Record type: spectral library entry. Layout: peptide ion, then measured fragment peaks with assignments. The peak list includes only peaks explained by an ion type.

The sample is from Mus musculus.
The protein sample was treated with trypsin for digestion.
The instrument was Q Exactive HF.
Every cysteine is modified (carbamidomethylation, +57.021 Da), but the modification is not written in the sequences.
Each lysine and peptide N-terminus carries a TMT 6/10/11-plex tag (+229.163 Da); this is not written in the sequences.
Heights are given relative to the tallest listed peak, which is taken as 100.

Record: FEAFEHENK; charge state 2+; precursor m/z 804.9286
110.072 18 H immonium
120.081 6 F immonium
230.170 100 intact tag
349.244 9 a1
376.276 27 y1
377.239 9 b1
478.288 7 a2
490.320 14 y2
506.282 23 b2
549.324 4 a3
577.320 16 b3
619.363 9 y3
696.391 7 a4
724.389 11 b4
756.422 10 y4
825.434 5 a5
853.431 20 b5
885.462 4 y5
962.491 3 a6
990.487 4 b6
1032.529 3 y6
1103.564 3 y7
1119.528 4 b7
P(correct): 99%

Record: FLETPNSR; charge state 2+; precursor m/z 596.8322
102.056 6 E immonium
112.088 15 R-NH3 immonium
120.081 7 F immonium
158.093 21 y1-NH3
175.119 51 y1
184.108 6 internal PN-CO
199.108 5 internal TP
212.103 30 internal PN
230.171 100 intact tag
245.125 12 y2-NH3
262.151 11 y2
281.124 3 internal PNS-H2O
299.136 13 internal PNS
349.244 27 a1
359.169 11 y3-NH3
377.239 44 b1
456.221 32 y4-NH3
462.327 9 a2
473.248 23 y4
490.324 26 b2
557.269 7 y5-NH3
574.296 38 y5
591.373 12 a3
619.366 66 b3
692.422 14 a4
702.403 8 b4-H2O
703.338 9 y6
720.415 39 b4
816.425 15 y7
P(correct): 99%

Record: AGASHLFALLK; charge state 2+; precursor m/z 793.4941
110.072 2 H immonium
120.081 5 F immonium
230.171 100 intact tag
273.213 16 a1
301.208 21 b1
330.234 4 a2
358.229 17 b2
376.276 40 y1
489.361 18 y2
602.445 8 y3
673.482 22 y4
913.504 36 b7
984.541 17 b8
1069.630 2 a9
1070.630 2 a9+i
1097.627 11 b9
1210.710 3 b10
1228.756 4 y9
1285.778 3 y10
P(correct): 90%

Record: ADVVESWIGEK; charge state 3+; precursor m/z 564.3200
102.056 10 E immonium
159.077 4 internal GE-CO
159.092 100 W immonium
171.113 3 internal IG
187.072 3 internal GE
230.170 42 intact tag
246.124 6 internal SW-CO
273.213 3 a1
274.119 4 internal SW
301.207 6 b1
376.276 41 y1
416.235 52 b2
487.308 8 a3
505.319 15 y2
515.303 55 b3
544.331 3 y3-H2O
562.341 98 y3
586.376 6 a4
614.372 42 b4
675.425 19 y4
715.419 8 a5
743.415 46 b5
802.452 8 a6
812.437 41 b6-H2O
830.447 37 b6
998.519 3 b7-H2O
P(correct): 99%

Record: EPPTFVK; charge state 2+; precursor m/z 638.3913
120.081 5 F immonium
167.118 2 internal PP-CO
171.113 6 internal PT-CO
181.097 4 internal PT-H2O
195.113 3 internal PP
199.108 8 internal PT
221.129 3 internal TF-CO
230.170 100 intact tag
249.123 2 internal TF
278.151 2 internal PPT-H2O
296.161 5 internal PPT
328.166 4 internal PTF-H2O
331.218 61 a1
346.176 3 internal PTF
359.213 55 b1
376.276 41 y1
410.760 5 y5²⁺
443.229 12 internal PPTF
445.245 2 internal PTFV
456.266 11 b2
459.287 14 y6²⁺
475.345 24 y2
542.298 9 internal PPTFV
622.413 27 y3
654.366 4 b4
705.452 3 y4-H2O
723.462 20 y4
773.439 3 a5
801.441 3 b5
802.506 2 y5-H2O
820.514 30 y5
899.559 3 y6-H2O
917.567 51 y6
P(correct): 99%